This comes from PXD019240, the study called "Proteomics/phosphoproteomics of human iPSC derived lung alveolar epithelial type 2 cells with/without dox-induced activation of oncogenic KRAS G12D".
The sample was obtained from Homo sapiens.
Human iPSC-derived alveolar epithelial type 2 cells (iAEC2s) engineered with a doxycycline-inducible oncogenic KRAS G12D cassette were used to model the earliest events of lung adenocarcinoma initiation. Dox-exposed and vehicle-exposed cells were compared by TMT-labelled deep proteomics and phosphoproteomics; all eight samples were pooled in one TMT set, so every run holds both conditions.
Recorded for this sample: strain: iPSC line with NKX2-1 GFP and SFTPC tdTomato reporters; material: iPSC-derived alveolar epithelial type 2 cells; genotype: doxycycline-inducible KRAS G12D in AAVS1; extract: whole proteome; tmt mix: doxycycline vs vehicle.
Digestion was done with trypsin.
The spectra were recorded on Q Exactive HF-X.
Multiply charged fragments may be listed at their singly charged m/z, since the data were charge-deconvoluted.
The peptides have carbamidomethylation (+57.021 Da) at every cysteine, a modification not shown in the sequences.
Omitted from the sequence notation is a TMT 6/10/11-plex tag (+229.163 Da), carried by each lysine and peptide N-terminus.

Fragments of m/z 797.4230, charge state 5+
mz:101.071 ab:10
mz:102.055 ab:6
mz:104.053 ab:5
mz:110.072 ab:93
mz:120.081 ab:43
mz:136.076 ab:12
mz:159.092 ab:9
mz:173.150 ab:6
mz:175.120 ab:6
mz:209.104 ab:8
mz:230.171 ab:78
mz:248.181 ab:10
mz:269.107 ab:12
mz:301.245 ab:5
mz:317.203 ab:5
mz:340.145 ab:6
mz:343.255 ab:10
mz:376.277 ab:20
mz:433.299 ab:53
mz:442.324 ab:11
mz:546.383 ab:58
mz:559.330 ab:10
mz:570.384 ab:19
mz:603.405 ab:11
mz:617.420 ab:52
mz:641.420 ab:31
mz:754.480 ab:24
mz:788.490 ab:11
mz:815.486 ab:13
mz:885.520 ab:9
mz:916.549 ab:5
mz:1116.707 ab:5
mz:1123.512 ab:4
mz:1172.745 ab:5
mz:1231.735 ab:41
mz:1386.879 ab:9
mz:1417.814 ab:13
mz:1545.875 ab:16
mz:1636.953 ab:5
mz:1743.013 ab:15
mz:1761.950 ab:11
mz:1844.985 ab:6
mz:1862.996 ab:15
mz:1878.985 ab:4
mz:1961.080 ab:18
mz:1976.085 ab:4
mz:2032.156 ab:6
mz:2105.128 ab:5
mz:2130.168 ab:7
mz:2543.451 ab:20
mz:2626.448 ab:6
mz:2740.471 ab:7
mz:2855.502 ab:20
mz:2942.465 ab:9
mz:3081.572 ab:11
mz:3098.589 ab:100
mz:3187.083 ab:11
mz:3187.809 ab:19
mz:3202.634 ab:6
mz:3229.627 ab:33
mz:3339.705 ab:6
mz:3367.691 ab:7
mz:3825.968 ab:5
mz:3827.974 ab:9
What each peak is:
m/z 3098.589: b20
m/z 110.072: imm(H)
m/z 230.171: intact tag
m/z 546.383: y3
m/z 433.299: y2
m/z 617.420: y4
m/z 1231.735: b7
m/z 3229.627: b21
m/z 754.480: y5
m/z 2855.502: b18
m/z 376.277: y1
m/z 1545.875: b9
m/z 1862.996: b12
m/z 1417.814: b8
m/z 136.076: imm(Y)
m/z 269.107: internal MH
m/z 1761.950: b11
m/z 3081.572: b20-17
m/z 559.330: b3
m/z 101.071: imm(Q)
m/z 885.520: y6
m/z 159.092: imm(W)
m/z 209.104: internal HA
m/z 2740.471: b17
m/z 340.145: internal MHA
m/z 1844.985: b12-18
m/z 102.055: imm(E)
m/z 1116.707: b6
m/z 2105.128: b14
m/z 104.053: imm(M)
m/z 317.203: b1
m/z 1878.985: y12
m/z 1976.085: b13
Suggested sequence: SLEISKDWQSETIEYKDDQDMHALGK [0.99]
Elemental formula: C164[13C]16H284N38[15N]4O56S
Monoisotopic mass: 3982.0805 Da
Source protein: Cordon-bleu protein-like 1 (COBLL1, Q53SF7)
Residues: 741-766
Measured neutral mass: 3982.079 Da